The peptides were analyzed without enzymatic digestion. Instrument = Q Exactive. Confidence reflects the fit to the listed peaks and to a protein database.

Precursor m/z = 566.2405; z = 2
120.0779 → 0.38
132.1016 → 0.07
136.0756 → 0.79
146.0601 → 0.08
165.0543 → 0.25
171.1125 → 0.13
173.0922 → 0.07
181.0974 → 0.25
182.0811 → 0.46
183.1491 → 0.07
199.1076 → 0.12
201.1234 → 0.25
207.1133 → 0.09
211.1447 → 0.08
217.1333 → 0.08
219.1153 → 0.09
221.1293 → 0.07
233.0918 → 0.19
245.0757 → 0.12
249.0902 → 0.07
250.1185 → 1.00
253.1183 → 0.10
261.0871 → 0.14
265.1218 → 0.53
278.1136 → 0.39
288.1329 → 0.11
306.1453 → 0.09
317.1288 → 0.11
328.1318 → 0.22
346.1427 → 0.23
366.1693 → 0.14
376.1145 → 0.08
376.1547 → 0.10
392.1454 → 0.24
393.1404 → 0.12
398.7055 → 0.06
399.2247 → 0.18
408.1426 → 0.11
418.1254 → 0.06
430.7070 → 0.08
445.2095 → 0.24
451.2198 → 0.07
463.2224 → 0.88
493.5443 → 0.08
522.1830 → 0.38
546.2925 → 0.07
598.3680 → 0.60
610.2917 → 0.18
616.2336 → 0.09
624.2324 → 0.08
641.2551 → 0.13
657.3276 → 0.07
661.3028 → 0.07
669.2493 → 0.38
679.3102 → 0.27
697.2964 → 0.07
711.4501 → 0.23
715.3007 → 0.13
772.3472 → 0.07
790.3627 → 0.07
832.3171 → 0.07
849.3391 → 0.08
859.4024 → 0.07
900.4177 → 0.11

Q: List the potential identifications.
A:
* NYDEFPTM(+15.99)V | 0.99

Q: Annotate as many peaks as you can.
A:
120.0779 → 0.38 [?]
132.1016 → 0.07 [?]
136.0756 → 0.79 [imm. Y]
146.0601 → 0.08 [?]
165.0543 → 0.25 [?]
171.1125 → 0.13 [int(PT-CO)]
173.0922 → 0.07 [?]
181.0974 → 0.25 [int(PT-H2O)]
182.0811 → 0.46 [?]
183.1491 → 0.07 [?]
199.1076 → 0.12 [int(PT)]
201.1234 → 0.25 [y2-CH4SO]
207.1133 → 0.09 [?]
211.1447 → 0.08 [?]
217.1333 → 0.08 [?]
219.1153 → 0.09 [?]
221.1293 → 0.07 [?]
233.0918 → 0.19 [?]
245.0757 → 0.12 [int(DE)]
249.0902 → 0.07 [int(TM(+15.99))]
250.1185 → 1.00 [a2]
253.1183 → 0.10 [?]
261.0871 → 0.14 [b2-NH3]
265.1218 → 0.53 [y2]
278.1136 → 0.39 [b2]
288.1329 → 0.11 [?]
306.1453 → 0.09 [?]
317.1288 → 0.11 [?]
328.1318 → 0.22 [int(PTM(+15.99)-H2O)]
346.1427 → 0.23 [int(PTM(+15.99))]
366.1693 → 0.14 [y3]
376.1145 → 0.08 [b3-NH3]
376.1547 → 0.10 [?]
392.1454 → 0.24 [int(DEF)]
393.1404 → 0.12 [b3]
398.7055 → 0.06 [?]
399.2247 → 0.18 [y4-CH4SO]
408.1426 → 0.11 [int(YDE)]
418.1254 → 0.06 [?]
430.7070 → 0.08 [?]
445.2095 → 0.24 [y4-H2O]
451.2198 → 0.07 [?]
463.2224 → 0.88 [y4]
493.5443 → 0.08 [?]
522.1830 → 0.38 [b4]
546.2925 → 0.07 [y5-CH4SO]
598.3680 → 0.60 [?]
610.2917 → 0.18 [y5]
616.2336 → 0.09 [?]
624.2324 → 0.08 [?]
641.2551 → 0.13 [a5]
657.3276 → 0.07 [?]
661.3028 → 0.07 [?]
669.2493 → 0.38 [b5]
679.3102 → 0.27 [?]
697.2964 → 0.07 [?]
711.4501 → 0.23 [?]
715.3007 → 0.13 [?]
772.3472 → 0.07 [?]
790.3627 → 0.07 [y7-CH4SO]
832.3171 → 0.07 [?]
849.3391 → 0.08 [b7-H2O]
859.4024 → 0.07 [?]
900.4177 → 0.11 [?]